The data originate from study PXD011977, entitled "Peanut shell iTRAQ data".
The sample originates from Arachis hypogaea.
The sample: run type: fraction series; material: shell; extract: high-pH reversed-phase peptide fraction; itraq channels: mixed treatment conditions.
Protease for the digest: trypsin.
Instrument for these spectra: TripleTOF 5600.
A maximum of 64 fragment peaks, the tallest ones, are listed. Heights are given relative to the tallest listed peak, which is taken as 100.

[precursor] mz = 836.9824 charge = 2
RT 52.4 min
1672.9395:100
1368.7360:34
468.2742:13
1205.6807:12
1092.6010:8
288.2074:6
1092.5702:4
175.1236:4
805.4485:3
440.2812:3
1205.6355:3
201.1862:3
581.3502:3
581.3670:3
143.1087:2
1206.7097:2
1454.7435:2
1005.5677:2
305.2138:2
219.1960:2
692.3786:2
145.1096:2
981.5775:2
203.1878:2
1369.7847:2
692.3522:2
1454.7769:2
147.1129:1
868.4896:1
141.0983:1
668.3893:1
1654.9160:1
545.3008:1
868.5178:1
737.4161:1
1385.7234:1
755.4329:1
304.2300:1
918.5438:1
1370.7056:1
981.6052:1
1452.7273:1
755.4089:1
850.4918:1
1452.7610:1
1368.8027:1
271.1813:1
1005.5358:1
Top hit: (itraq8)-YLSSILFQELR
Probability: 99%
Modified residues: an iTRAQ 8-plex tag on the N-terminus
Molecular formula: C71[13C]7H125N18[15N]O21
Precursor mass error: -0.0 ppm
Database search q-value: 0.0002
Measured neutral mass: 1671.950 Da
Order taken from the database: Q8-E9, L10-R11
Annotation:
b9-NH3: 1368.74
b1: 468.27
y10: 1205.68
y9: 1092.60
y2: 288.21
y6: 805.45
a1: 440.28
b2: 581.37
y8: 1005.57
whole tag: 305.21
y5: 692.38
b3: 668.39
y4: 545.30
b5: 868.52
b4-H2O: 737.42
b4: 755.43
y7: 918.54
b6: 981.61
b5-H2O: 850.49
y2-NH3: 271.18